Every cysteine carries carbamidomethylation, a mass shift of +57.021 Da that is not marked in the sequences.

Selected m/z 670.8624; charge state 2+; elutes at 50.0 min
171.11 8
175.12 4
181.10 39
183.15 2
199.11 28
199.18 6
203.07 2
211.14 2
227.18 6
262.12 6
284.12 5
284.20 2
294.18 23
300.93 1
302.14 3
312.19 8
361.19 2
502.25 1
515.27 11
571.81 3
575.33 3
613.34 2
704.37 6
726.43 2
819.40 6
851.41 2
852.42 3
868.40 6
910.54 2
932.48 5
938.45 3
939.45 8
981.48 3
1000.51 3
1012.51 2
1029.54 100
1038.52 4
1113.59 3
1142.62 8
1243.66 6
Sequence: PTIPLDEWK(hib)R
Confidence: fairly high
Explained intensity: 79%
Bond coverage: 8 of 9
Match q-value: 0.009
Observed mass: 1339.710 Da
Residues whose order the peaks leave open: W8-K9
Marked peaks:
171.11 8 a2+
175.12 4 y1+
181.10 39 b2-H2O+
183.15 2 int. IP-CO
199.11 28 b2+
199.18 6 none
203.07 2 none
211.14 2 int. IP
227.18 6 none
262.12 6 none
284.12 5 none
284.20 2 a3+
294.18 23 b3-H2O+
300.93 1 none
302.14 3 none
312.19 8 b3+
361.19 2 none
502.25 1 none
515.27 11 y7++
571.81 3 y8++
575.33 3 y3+
613.34 2 none
704.37 6 y4+
726.43 2 none
819.40 6 y5+
851.41 2 none
852.42 3 none
868.40 6 none
910.54 2 none
932.48 5 y6+
938.45 3 none
939.45 8 none
981.48 3 none
1000.51 3 none
1012.51 2 y7-NH3+
1029.54 100 y7+
1038.52 4 none
1113.59 3 none
1142.62 8 y8+
1243.66 6 y9+

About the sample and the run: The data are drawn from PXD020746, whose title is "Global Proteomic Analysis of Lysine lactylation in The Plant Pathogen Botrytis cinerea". Recorded for this sample: organism: Botrytis cinerea; strain: B05.10; material: mycelium; genotype: wild type; medium: YEPD; extract: anti-lactyllysine enriched tryptic peptides. Digest: trypsin. The spectra come from Q Exactive HF, and fragmentation was by HCD.